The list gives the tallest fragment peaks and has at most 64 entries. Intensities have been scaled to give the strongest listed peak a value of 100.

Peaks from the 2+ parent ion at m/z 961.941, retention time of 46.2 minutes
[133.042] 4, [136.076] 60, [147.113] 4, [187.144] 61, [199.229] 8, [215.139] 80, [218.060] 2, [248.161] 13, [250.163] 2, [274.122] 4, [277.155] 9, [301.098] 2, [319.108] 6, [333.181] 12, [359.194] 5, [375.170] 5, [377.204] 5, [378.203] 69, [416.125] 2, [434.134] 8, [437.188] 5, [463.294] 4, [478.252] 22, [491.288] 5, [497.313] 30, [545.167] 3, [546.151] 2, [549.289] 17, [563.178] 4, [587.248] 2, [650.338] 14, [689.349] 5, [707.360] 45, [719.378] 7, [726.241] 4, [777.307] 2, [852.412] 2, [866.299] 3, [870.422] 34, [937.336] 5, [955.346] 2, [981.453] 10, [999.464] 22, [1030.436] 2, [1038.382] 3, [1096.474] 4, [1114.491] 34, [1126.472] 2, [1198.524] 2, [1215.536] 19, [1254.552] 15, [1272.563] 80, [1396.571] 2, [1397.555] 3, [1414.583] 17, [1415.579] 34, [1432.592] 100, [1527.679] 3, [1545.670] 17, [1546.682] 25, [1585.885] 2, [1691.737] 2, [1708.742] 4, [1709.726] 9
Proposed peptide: TLYIC[+57.0215]GTDEYGTATETK - 99%
Elemental formula: C82H127N19O32S; Theoretical neutral mass: 1921.8615 Da; Backbone bonds with an ion: 15 of 16; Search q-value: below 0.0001; Order not fixed by the main ion series: T1-L2
Labelled peaks: immonium C(cam) = 133.042, immonium Y = 136.076, y1 = 147.113, a2 = 187.144, b2 = 215.139, int(C[+57.0215]G) = 218.060, y2 = 248.161, int(IC[+57.0215]) = 274.122, int(LY) = 277.155, int(C[+57.0215]GT-H2O) = 301.098, int(C[+57.0215]GT) = 319.108, y3-H2O = 359.194, y3 = 377.204, b3 = 378.203, int(C[+57.0215]GTD) = 434.134, int(YIC[+57.0215]) = 437.188, a4 = 463.294, y4 = 478.252, b4 = 491.288, y5 = 549.289, y6 = 650.338, y7-H2O = 689.349, y7 = 707.360, y8-H2O = 852.412, y8 = 870.422, y9-H2O = 981.453, y9 = 999.464, y10-H2O = 1096.474, y10 = 1114.491, y11 = 1215.536, y12-H2O = 1254.552, y12 = 1272.563, y13-H2O = 1414.583, y13 = 1432.592, y14-H2O = 1527.679, y14 = 1545.670, b14 = 1546.682, y15 = 1708.742

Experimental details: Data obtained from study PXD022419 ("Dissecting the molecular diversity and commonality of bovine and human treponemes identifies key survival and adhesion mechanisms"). Protein cleavage by trypsin. The experiment used Q Exactive as its mass spectrometer.